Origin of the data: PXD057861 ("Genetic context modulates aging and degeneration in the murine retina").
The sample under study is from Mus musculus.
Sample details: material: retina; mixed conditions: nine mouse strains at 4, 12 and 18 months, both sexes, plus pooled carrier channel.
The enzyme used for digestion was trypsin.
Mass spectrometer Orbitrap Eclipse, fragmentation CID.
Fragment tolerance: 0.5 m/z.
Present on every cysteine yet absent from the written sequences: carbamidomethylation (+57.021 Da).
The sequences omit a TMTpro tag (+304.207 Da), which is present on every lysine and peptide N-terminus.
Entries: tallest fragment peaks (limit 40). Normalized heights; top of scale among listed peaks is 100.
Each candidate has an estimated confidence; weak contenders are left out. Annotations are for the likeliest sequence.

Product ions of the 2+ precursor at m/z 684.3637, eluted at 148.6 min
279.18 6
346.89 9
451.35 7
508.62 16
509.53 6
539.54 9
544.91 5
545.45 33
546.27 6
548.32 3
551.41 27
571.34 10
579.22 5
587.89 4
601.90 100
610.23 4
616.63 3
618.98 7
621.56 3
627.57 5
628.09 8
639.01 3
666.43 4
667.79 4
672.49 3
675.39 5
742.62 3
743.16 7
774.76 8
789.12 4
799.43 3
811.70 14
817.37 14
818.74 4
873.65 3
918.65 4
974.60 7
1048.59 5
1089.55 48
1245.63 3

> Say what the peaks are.
b6+ = 1089.55; b2+ = 551.41; y6+ = 817.37; b5+ = 974.60; y2+ = 279.18; parent-H2O++ = 675.39; y6-H2O+ = 799.43

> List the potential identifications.
FVPYYDLF (very high, 98%)

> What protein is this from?
Importin-5 (Ipo5, Q8BKC5), residues 527 to 534.

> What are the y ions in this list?
y2 and y6.

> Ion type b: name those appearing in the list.
b2, b5 and b6.